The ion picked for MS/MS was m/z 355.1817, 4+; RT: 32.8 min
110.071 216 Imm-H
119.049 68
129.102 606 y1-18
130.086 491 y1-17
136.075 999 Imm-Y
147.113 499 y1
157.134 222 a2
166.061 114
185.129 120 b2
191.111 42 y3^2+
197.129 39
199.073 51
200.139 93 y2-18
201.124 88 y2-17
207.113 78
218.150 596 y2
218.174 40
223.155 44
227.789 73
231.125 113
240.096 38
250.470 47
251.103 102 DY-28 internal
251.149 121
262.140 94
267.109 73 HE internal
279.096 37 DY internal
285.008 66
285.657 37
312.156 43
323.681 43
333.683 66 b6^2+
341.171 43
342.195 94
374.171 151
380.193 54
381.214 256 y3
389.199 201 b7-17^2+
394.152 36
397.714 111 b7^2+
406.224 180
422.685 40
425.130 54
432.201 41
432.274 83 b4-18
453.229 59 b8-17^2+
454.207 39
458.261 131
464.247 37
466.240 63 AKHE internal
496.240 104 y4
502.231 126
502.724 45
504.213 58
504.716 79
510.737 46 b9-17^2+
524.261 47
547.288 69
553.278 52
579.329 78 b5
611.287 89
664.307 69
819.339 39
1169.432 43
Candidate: LAKHESQQDYAK [0.99]
Calculated monoisotopic mass: 1416.6997 Da
Explained intensity: 66%
Cleavages seen: 8 of 11
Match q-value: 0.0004
Source protein: Src substrate cortactin (Cttn, Q60598)
Residues: 293-304

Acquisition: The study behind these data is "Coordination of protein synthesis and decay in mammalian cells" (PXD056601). The sample was sourced from Mus musculus. Enzymatic digestion was performed using trypsin. Instrument: Orbitrap Exploris 480, HCD.